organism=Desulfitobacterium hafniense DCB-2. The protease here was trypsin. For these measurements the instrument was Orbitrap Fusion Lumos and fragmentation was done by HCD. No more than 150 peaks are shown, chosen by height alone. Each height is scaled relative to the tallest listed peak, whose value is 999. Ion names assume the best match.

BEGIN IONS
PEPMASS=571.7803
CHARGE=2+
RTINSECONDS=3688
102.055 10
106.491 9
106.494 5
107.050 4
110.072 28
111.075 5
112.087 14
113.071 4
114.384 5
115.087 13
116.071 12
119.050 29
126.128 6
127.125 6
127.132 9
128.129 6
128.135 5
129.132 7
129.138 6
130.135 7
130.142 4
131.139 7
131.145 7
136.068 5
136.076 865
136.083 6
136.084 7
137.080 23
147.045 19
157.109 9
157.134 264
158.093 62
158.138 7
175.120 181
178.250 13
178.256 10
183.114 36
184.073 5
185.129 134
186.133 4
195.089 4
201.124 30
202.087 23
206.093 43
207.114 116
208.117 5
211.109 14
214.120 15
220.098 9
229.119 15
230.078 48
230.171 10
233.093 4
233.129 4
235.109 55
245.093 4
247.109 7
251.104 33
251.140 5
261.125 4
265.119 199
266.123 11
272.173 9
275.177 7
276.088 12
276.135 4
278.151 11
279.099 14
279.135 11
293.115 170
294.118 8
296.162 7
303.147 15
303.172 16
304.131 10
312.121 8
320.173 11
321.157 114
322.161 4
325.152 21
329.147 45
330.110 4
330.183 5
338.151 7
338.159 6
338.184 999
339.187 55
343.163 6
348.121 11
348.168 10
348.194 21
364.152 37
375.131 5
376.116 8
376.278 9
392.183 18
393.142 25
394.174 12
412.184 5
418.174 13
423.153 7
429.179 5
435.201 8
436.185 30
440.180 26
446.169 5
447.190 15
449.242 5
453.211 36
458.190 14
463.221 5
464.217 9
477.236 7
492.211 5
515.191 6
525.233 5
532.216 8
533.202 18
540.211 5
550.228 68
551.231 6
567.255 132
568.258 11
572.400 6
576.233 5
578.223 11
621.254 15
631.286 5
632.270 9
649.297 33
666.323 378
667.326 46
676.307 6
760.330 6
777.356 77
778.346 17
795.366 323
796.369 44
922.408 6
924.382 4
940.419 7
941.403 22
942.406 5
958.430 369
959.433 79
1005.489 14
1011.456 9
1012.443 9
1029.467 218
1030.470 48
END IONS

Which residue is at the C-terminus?
Arginine [R].

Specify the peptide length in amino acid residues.
9 residues long.

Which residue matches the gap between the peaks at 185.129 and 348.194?
Gap of 163.065 observed, consistent with residue mass 163.063 for tyrosine (Y).

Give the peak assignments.
175.12: y1
338.18: y2
453.21: y3
567.26: y4
666.32: y5
795.37: y6
958.43: y7
1029.47: y8
185.13: b2
348.19: b3
477.24: b4
157.11: y1-H2O
158.09: y1-NH3
320.17: y2-H2O
321.16: y2-NH3
435.20: y3-H2O
436.19: y3-NH3
550.23: y4-NH3
649.30: y5-NH3
325.15: y5-NH3(2+)
777.36: y6-H2O
778.35: y6-NH3
940.42: y7-H2O
941.40: y7-NH3
1011.46: y8-H2O
1012.44: y8-NH3
330.18: b3-H2O
157.13: a2
449.24: a4
201.12: internal EV-CO
207.11: internal AY-CO
211.11: internal EV-H2O
214.12: internal VN
229.12: internal EV
230.08: internal ND
235.11: internal AY
251.10: internal DY-CO
265.12: internal YE-CO
279.10: internal DY
293.12: internal YE
329.15: internal VND
343.16: internal EVN
364.15: internal AYE
392.18: internal YEV
393.14: internal NDY
458.19: internal EVND
463.22: internal AYEV
492.21: internal VNDY
102.06: imm E
112.09: imm R-NH3
136.08: imm Y
126.13: reporter
127.13: reporter
127.13: reporter
128.13: reporter
128.14: reporter
129.13: reporter
129.14: reporter
130.14: reporter
130.14: reporter
131.14: reporter
131.15: reporter
137.08: imm Y iso1
158.14: a2 iso1
186.13: b2 iso1
208.12: internal AY-CO iso1
266.12: internal YE-CO iso1
294.12: internal YE iso1
322.16: y2-NH3 iso1
339.19: y2 iso1
551.23: y4-NH3 iso1
568.26: y4 iso1
667.33: y5 iso1
796.37: y6 iso1
942.41: y7-NH3 iso1
959.43: y7 iso1
1030.47: y8 iso1

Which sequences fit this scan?
1. LAYEVNDYR (almost certain)

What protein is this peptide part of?
Small ribosomal subunit protein bS6 (rpsF, B8G0J4), residues 48 to 56.

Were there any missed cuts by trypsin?
No.

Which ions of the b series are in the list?
b2, b3 and b4.